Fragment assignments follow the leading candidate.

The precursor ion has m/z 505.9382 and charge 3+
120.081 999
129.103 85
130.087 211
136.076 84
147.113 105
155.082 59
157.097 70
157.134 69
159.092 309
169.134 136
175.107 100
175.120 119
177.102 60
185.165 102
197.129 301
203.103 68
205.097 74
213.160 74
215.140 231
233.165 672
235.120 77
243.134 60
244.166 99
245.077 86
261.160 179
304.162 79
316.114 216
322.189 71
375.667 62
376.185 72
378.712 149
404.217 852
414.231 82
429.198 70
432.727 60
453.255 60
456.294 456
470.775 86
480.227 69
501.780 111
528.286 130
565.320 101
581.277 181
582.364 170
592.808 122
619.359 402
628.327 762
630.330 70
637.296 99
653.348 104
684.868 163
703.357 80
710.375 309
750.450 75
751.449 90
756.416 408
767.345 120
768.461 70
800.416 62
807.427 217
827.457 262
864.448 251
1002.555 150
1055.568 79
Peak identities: 120.08 is F immonium, 628.33 is y11++, 233.17 is a2, 456.29 is y4, 756.42 is y6, 619.36 is y5, 827.46 is y7, 316.11 is internal AED, 261.16 is b2, 684.87 is y12++, 378.71 is y6++, 528.29 is y9++, 592.81 is y10++, 175.12 is y1, 470.78 is y8++, 245.08 is internal ED, 136.08 is Y immonium, 414.23 is y7++, 1055.57 is y9, 322.19 is internal LAH, 429.20 is internal LAED
Best match: FLAEDLAHYPAIR
Confidence in the match: very high
Modifications: none | Theoretical neutral mass: 1514.7882 Da | Precursor error: +3.0 ppm | Explained intensity: 49% | Backbone bonds with an ion: 10 of 12 | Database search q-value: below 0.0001 | Taxon: Moorella thermoacetica | Order not fixed by the main ion series: P10-I12

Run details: The analysed material came from Moorella thermoacetica ATCC 39073. Sample conditions: strain: ATCC 39073. Protease: trypsin. MS2 spectra: HCD, acquired on Orbitrap Fusion Lumos.